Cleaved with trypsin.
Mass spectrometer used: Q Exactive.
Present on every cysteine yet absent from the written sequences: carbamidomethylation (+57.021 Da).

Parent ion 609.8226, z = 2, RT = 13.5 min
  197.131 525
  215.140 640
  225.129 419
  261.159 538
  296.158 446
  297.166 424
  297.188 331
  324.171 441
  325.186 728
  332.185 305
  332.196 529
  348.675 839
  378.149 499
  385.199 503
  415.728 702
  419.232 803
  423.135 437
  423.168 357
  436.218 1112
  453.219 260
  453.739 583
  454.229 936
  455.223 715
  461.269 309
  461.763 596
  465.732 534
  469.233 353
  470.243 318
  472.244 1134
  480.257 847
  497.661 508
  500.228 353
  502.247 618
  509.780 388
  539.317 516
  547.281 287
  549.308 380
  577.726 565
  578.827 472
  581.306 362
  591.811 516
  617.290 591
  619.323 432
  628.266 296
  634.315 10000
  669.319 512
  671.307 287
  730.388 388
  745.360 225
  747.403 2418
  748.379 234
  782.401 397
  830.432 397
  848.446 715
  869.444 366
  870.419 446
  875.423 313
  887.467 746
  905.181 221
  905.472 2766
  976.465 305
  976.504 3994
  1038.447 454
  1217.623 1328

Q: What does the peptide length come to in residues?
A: 12 residues in total.

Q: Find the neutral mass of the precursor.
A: Neutral mass = 2 × (m/z − 1.00728) = 1217.631 Da.

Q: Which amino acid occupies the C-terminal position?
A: Residue: lysine (K).

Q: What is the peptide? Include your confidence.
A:
1. EIAGTISQSANK (prob. 99%)

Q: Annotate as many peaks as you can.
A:
634.32	y6
976.50	y10
905.47	y9
747.40	y7
472.24	b5
454.23	b5-H2O
419.23	y4
887.47	y9-H2O
848.45	y8
415.73	y8-H2O++
215.14	a2
617.29	y6-NH3
261.16	y2
332.20	y3
296.16	b3-H2O
870.42	b9-NH3
782.40	b8-H2O
830.43	y8-H2O
869.44	b9-H2O
547.28	y5

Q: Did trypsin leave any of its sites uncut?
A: Zero.